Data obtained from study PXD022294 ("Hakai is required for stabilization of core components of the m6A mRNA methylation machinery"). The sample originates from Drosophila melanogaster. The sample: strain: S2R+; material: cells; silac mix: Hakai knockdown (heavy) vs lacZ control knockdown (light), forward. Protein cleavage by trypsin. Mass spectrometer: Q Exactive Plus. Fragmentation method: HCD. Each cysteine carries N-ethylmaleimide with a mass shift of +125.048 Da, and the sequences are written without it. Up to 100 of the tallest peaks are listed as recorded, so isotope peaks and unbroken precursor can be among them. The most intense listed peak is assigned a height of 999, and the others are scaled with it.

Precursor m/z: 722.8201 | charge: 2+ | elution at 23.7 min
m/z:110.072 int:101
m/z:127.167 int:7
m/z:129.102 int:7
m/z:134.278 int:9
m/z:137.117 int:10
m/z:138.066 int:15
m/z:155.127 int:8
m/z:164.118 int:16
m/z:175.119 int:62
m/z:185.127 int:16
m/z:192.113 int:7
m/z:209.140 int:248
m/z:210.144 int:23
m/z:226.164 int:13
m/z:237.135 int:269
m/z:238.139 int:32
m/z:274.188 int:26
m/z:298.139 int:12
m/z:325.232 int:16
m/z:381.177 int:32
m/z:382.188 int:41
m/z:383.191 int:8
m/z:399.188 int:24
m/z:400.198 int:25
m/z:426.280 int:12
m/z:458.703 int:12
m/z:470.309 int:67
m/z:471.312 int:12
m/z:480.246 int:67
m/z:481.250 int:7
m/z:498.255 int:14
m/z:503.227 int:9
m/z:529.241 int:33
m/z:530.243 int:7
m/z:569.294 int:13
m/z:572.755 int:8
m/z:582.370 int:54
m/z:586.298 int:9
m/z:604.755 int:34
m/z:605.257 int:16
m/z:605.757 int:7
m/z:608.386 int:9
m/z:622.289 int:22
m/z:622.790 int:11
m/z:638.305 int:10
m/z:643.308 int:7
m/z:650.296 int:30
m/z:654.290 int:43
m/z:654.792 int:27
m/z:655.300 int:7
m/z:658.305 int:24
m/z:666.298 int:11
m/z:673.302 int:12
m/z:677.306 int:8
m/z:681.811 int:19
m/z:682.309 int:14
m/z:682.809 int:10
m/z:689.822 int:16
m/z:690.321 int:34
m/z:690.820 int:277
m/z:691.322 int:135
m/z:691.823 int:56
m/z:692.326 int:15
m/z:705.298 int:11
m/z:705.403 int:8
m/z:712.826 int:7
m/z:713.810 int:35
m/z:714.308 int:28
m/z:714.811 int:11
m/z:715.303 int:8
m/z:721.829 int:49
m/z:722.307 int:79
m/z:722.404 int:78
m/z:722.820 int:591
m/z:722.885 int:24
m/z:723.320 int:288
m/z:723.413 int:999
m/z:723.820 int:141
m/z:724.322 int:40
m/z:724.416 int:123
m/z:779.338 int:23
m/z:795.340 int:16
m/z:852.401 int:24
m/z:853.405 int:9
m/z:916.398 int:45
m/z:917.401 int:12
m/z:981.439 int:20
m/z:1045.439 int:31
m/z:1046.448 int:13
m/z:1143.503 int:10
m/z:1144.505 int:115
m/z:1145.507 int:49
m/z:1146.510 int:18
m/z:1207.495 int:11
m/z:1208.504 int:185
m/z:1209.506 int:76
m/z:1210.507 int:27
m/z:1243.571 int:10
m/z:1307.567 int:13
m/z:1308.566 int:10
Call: HVYEHEFNM[Oxidation]GR[Label:13C(6)15N(4)]
Confidence in the match: confident, 99%
Other contenders: none
PTMs: oxidation on M9 and a heavy SILAC label on R11; Chemical formula: C56[13C]6H87N15[15N]4O19S; Monoisotopic mass: 1443.6229 Da; Mass error: +1.9 ppm; Explained intensity: 62%; Bonds covered: 8 of 10; Organism: Drosophila melanogaster; Neutral mass: 1443.626 Da
What each peak is:
ion	m/z
imm H	110.072
y1	185.127
a2	209.140
a2 M+1	210.144
b2	237.135
b2 M+1	238.139
b3-H2O	382.188
b3-H2O M+1	383.191
b3	400.198
y7++	458.703
y4	503.227
b4	529.241
b4 M+1	530.243
y9-CH4SO++	572.755
y5-CH4SO	586.298
y9++	604.755
y9++ M+1	605.257
y9++ M+2	605.757
y10-CH4SO++	622.289
y10-CH4SO++ M+1	622.790
a5	638.305
y5	650.296
y10++	654.290
y10++ M+1	654.792
b5	666.298
precursor-CH4SO++	690.820
precursor-CH4SO++ M+1	691.322
precursor-CH4SO++ M+2	691.823
precursor-CH4SO++ M+3	692.326
precursor-H2O++	713.810
precursor-H2O++ M+1	714.308
precursor-H2O++ M+2	714.811
precursor++	722.820
precursor++ M+1	723.320
precursor++ M+2	723.820
precursor++ M+3	724.322
y6	779.338
b6	795.340
y7-CH4SO	852.401
y7-CH4SO M+1	853.405
y7	916.398
y7 M+1	917.401
y8-CH4SO	981.439
y8	1045.439
y8 M+1	1046.448
y9-CH4SO	1144.505
y9-CH4SO M+1	1145.507
y9-CH4SO M+2	1146.510
y9	1208.504
y9 M+1	1209.506
y9 M+2	1210.507
y10-CH4SO	1243.571
y10	1307.567
y10 M+1	1308.566